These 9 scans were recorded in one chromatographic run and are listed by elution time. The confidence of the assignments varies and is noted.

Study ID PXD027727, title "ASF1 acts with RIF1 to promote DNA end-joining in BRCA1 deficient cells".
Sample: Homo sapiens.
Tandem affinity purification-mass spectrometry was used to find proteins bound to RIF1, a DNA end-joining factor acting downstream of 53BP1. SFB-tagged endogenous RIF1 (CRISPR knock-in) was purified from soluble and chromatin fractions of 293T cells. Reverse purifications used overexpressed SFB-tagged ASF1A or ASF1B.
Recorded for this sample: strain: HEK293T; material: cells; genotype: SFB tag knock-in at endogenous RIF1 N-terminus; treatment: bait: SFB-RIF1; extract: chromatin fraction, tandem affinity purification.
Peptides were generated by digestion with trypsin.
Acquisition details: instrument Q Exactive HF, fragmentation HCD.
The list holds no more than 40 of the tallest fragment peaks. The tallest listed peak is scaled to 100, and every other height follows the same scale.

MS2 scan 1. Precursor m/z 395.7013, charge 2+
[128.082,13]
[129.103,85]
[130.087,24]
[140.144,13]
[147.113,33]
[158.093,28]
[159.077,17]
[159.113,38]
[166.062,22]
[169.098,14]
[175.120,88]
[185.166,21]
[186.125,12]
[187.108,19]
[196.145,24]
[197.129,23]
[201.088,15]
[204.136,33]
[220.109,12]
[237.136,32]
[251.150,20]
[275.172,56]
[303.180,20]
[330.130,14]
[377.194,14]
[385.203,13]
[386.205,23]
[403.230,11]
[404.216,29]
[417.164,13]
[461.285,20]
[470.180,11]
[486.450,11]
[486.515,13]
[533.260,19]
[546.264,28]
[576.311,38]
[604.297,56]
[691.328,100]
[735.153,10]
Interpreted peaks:
m/z 147.113: y1+ +K
m/z 204.136: y2+ +G
m/z 275.172: y3+ +A
m/z 404.216: y4+ +E
m/z 533.260: y5+ +E
m/z 604.297: y6+ +A
m/z 691.328: y7+ +S
m/z 187.108: b2+ +VS
m/z 129.103: y1-H2O+
m/z 130.087: y1-NH3+
m/z 186.125: y2-H2O+
m/z 386.205: y4-H2O+
m/z 169.098: b2-H2O+
m/z 159.113: a2+
m/z 159.077: int SA
m/z 201.088: int AE
m/z 330.130: int AEE
m/z 417.164: int SAEE
Assignment: VSAEEAGK
Reliability: 99%

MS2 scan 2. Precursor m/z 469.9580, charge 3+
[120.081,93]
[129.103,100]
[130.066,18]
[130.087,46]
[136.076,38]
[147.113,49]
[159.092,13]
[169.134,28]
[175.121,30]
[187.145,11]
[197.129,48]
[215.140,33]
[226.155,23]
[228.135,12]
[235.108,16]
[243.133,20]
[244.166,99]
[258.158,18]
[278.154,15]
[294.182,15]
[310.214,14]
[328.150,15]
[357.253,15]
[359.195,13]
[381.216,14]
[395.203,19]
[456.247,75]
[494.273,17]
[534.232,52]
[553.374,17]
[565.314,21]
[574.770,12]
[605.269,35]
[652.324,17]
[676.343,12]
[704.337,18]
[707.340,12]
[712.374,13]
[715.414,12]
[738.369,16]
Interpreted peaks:
m/z 147.113: y1+ +K
m/z 244.166: y2+ +P
m/z 357.253: y3+ +I
m/z 553.374: y5+ +PV
m/z 129.103: y1-H2O+
m/z 130.087: y1-NH3+
m/z 226.155: y2-H2O+
Assignment: KLNKEELPVIPK
Reliability: 90%
Likely also present: RFDDAVVQSDMK, 3+, precursor 470.89. Ions: y2+ 278.154, b4+ 534.232, b5+ 605.269, b6+ 704.337, y6+ 707.340

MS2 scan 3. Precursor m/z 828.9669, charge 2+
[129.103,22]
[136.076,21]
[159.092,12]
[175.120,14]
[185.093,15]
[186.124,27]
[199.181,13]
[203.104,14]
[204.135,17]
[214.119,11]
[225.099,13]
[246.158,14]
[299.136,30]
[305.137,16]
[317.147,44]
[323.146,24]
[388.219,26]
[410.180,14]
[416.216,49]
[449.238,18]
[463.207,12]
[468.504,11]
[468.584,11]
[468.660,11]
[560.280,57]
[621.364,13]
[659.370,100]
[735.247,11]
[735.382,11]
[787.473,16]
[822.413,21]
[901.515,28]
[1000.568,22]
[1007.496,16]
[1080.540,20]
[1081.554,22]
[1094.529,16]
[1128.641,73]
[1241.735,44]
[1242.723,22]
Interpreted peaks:
m/z 204.135: y2+ +GK
m/z 449.238: y5+ +SSA
m/z 659.370: y7+ +PL
m/z 787.473: y8+ +K
m/z 901.515: y9+ +N
m/z 1128.641: y12+ +GAV
m/z 1241.735: y13+ +L
m/z 621.364: y13++
m/z 203.104: b2+ +TT
m/z 317.147: b3+ +N
m/z 416.216: b4+ +V
m/z 129.103: y1-H2O+
m/z 186.124: y2-H2O+
m/z 185.093: b2-H2O+
m/z 299.136: b3-H2O+
m/z 388.219: a4+
m/z 214.119: int NV
Assignment: TTNVLGAVNKPLSSAGK
Reliability: 99%

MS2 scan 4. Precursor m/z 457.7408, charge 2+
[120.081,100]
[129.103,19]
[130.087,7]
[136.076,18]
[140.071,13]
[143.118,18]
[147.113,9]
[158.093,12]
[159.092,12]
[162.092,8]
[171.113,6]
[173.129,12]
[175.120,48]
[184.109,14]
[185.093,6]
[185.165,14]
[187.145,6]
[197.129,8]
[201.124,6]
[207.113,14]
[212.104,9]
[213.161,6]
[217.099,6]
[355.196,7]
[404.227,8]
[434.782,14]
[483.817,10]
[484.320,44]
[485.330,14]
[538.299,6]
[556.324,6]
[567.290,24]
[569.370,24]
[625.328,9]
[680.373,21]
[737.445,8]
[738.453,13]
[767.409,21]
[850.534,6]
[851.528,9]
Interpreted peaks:
m/z 175.120: y1+ +R
m/z 404.227: y3+ +QT
m/z 567.290: y4+ +Y
m/z 680.373: y5+ +L
m/z 767.409: y6+ +S
m/z 158.093: y1-NH3+
m/z 217.099: b2-H2O+
m/z 207.113: a2+
m/z 173.129: int SL-CO
m/z 201.124: int SL
m/z 120.081: Imm-F
m/z 136.076: Imm-Y
Assignment: FSLYQTR
Reliability: 99%

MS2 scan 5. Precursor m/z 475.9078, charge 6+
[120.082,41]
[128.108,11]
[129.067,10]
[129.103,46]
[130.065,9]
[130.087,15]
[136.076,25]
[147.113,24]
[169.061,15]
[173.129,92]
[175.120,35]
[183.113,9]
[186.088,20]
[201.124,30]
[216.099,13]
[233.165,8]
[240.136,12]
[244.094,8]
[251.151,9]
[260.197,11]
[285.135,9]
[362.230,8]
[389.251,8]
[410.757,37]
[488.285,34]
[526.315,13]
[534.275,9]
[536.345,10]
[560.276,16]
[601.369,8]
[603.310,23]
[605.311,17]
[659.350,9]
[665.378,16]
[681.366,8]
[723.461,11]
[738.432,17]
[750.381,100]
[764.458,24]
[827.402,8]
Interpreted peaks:
m/z 175.120: y1+ +R
m/z 389.251: y3+ +TI
m/z 526.315: y4+ +H
m/z 827.402: y7+ +EGD
m/z 120.082: Imm-F
Assignment: GNLLHFPSSQGEEEKEKLEGDHTIR
Reliability: 60%

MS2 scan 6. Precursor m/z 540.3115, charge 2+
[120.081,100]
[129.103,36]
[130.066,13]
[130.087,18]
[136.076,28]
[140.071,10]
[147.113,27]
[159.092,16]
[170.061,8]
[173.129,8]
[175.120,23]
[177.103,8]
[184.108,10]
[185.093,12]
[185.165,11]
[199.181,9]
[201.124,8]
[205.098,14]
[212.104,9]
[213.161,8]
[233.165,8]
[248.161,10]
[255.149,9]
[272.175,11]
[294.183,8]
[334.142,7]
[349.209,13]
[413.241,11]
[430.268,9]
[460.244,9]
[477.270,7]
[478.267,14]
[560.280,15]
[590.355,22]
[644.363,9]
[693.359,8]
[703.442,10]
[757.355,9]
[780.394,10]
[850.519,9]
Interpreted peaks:
m/z 147.113: y1+ +K
m/z 248.161: y2+ +T
m/z 349.209: y3+ +T
m/z 477.270: y4+ +Q
m/z 590.355: y5+ +L
m/z 703.442: y6+ +L
m/z 850.519: y7+ +F
m/z 129.103: y1-H2O+
m/z 130.087: y1-NH3+
m/z 460.244: y4-NH3+
m/z 212.104: b2-H2O+
m/z 120.081: Imm-F
Assignment: QTFLLQTTK
Reliability: 99%

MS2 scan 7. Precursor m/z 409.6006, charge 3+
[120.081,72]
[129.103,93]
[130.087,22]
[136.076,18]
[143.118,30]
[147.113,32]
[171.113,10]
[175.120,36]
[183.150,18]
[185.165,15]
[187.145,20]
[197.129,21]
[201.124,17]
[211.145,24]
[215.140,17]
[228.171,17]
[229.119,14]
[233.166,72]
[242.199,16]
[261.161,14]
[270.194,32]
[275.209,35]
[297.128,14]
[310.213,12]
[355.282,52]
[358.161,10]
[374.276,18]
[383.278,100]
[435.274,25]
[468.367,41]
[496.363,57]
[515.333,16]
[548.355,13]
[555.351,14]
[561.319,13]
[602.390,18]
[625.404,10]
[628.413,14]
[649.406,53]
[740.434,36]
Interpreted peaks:
m/z 147.113: y1+ +K
m/z 275.209: y2+ +K
m/z 374.276: y3+ +V
m/z 602.390: y5+ +DL
m/z 270.194: b2+ +RL
m/z 383.278: b3+ +L
m/z 496.363: b4+ +L
m/z 625.404: b5+ +E
m/z 740.434: b6+ +D
m/z 129.103: y1-H2O+
m/z 130.087: y1-NH3+
m/z 242.199: a2+
m/z 355.282: a3+
m/z 468.367: a4+
m/z 358.161: int LED
Assignment: RLLLEDLVKK
Reliability: 99%

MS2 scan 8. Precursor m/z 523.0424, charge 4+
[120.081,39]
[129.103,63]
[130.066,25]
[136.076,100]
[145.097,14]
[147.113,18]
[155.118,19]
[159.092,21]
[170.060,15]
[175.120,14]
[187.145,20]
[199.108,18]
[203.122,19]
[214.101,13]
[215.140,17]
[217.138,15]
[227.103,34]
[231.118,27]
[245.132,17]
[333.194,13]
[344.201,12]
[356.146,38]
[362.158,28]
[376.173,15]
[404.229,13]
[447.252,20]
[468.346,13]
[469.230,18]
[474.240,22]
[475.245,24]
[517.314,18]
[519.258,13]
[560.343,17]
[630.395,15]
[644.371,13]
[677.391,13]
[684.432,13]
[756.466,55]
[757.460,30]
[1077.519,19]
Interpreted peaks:
m/z 147.113: y1+ +K
m/z 447.252: y4+ +TQA
m/z 560.343: y5+ +L
m/z 756.466: y7+ +PV
m/z 231.118: b2+ +VM
m/z 362.158: b3+ +M
m/z 475.245: b4+ +L
m/z 129.103: y1-H2O+
m/z 203.122: a2+
m/z 344.201: int MLV
m/z 356.146: int PEE
m/z 376.173: int MML
m/z 469.230: int PEEL
m/z 136.076: Imm-Y
Assignment: VMMLVYPEELKPVLTQAK
Reliability: 90%

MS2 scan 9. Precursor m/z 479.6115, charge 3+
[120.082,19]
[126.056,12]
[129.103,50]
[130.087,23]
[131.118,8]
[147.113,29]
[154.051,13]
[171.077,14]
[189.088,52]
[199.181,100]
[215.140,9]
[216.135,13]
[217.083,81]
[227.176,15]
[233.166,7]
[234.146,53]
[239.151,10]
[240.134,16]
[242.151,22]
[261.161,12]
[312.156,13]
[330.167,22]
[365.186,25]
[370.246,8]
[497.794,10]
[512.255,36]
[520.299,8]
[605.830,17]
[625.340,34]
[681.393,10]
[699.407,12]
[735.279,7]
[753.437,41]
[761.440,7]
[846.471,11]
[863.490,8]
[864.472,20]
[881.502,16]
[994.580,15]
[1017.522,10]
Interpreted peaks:
m/z 147.113: y1+ +K
m/z 234.146: y2+ +S
m/z 365.186: y3+ +M
m/z 512.255: y4+ +F
m/z 625.340: y5+ +L
m/z 753.437: y6+ +K
m/z 881.502: y7+ +Q
m/z 994.580: y8+ +L
m/z 497.794: y8++
m/z 605.830: y10++ +SE
m/z 227.176: b2+ +LI
m/z 129.103: y1-H2O+
m/z 130.087: y1-NH3+
m/z 216.135: y2-H2O+
m/z 863.490: y7-H2O+
m/z 864.472: y7-NH3+
m/z 199.181: a2+
m/z 189.088: int SE-CO
m/z 217.083: int SE
m/z 233.166: int LF-CO
m/z 242.151: int LQ
m/z 261.161: int LF
m/z 312.156: int ISE-H2O
m/z 330.167: int ISE
m/z 370.246: int LQK
m/z 520.299: int KLFM
m/z 120.082: Imm-F
Assignment: LISELQKLFMSK
Reliability: 99%